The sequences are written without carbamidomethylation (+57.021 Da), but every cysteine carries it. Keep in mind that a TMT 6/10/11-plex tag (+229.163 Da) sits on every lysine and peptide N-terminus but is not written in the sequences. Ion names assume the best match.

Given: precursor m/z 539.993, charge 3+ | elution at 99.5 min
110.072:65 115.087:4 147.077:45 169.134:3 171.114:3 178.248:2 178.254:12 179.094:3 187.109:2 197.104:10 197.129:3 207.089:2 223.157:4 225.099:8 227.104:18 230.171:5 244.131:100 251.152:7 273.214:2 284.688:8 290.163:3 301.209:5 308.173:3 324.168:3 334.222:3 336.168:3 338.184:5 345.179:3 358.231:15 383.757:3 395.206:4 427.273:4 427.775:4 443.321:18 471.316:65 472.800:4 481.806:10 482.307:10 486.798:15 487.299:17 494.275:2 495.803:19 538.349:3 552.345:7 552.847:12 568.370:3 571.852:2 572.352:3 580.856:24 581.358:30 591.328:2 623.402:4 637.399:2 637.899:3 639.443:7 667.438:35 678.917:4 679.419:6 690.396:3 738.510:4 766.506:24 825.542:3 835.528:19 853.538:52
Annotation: 147.077 y1+ +Q, 244.131 y2+ +P, 345.179 y3+ +T, 301.209 b1+ +A, 358.231 b2+ +G, 471.316 b3+ +I, 568.370 b4+ +P, 667.438 b5+ +V, 766.506 b6+ +V, 853.538 b7+ +S, 495.803 b8++ +H, 552.345 b9++ +L, 580.856 b10++ +G, 637.399 b11++ +L, 227.104 y2-NH3+, 835.528 b7-H2O+, 486.798 b8-H2O++, 571.852 b10-H2O++, 678.917 b12-H2O++, 273.214 a1+, 443.321 a3+, 639.443 a5+, 738.510 a6+, 825.542 a7+, 169.134 int(PV-CO), 171.114 int(GI), 187.109 int(VS), 197.104 int(SH-CO), 197.129 int(PV), 207.089 int(SH-H2O), 223.157 int(HL-CO), 225.099 int(SH), 251.152 int(HL), 308.173 int(HLG), 324.168 int(VSH), 338.184 int(SHL), 395.206 int(SHLG), 110.072 imm(H), 230.171 intact tag, 487.299 b8-H2O++ M+1, 572.352 b10-H2O++ M+1, 581.358 b10++ M+1, 637.899 b11++ M+1, 679.419 b12-H2O++ M+1
First choice: AGIPVVSHLGLTPQ, probability 99%
Monoisotopic mass: 1616.9453 Da
Explained intensity: 87%
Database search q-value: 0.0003
Organism: Desulfitobacterium hafniense
Neutral mass: 1616.957 Da
Stretches of unproven order: none

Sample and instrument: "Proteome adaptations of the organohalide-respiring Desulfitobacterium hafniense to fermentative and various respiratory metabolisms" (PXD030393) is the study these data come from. Taxon: Desulfitobacterium hafniense DCB-2. The proteins were cleaved with trypsin. The instrument in this experiment was Orbitrap Fusion Lumos; ions were fragmented by HCD.